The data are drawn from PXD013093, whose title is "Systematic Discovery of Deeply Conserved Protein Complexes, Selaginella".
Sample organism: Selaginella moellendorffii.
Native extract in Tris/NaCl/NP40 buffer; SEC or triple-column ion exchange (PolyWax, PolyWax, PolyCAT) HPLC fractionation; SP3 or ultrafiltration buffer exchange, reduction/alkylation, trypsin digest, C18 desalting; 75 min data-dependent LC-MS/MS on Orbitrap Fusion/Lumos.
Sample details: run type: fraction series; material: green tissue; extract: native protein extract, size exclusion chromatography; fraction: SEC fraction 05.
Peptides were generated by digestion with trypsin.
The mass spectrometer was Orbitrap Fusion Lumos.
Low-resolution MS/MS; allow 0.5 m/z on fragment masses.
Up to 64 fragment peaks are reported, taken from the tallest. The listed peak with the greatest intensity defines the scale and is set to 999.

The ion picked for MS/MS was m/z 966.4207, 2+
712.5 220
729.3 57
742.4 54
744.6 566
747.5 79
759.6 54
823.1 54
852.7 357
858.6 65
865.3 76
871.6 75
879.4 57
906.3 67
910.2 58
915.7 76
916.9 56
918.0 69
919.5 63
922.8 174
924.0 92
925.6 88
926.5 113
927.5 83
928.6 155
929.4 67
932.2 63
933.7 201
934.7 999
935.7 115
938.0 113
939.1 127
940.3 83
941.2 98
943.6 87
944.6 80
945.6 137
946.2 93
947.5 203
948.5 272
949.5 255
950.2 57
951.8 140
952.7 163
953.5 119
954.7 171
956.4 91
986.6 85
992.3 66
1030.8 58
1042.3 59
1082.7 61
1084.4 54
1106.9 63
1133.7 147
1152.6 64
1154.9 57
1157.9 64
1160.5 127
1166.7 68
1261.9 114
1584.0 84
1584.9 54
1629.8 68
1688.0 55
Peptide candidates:
1. LDTDPEKFDEYM(ox)EQR (very strong)
Formula: C82H122N20O32S | Calculated mass: 1930.8255 Da | Error: +0.7 ppm | Precursor neutral mass: 1930.827 Da | Residues whose order the peaks leave open: T3-D4, P5-E6, Y11-E13, Q14-R15
Fragment ions:
742.4	y5
744.6	y11^2
852.7	y13^2
871.6	y6
910.2	y14^2
928.6	b8-H2O
929.4	b8-H2O isotope
986.6	y7
1133.7	y8
1261.9	y9
1629.8	b13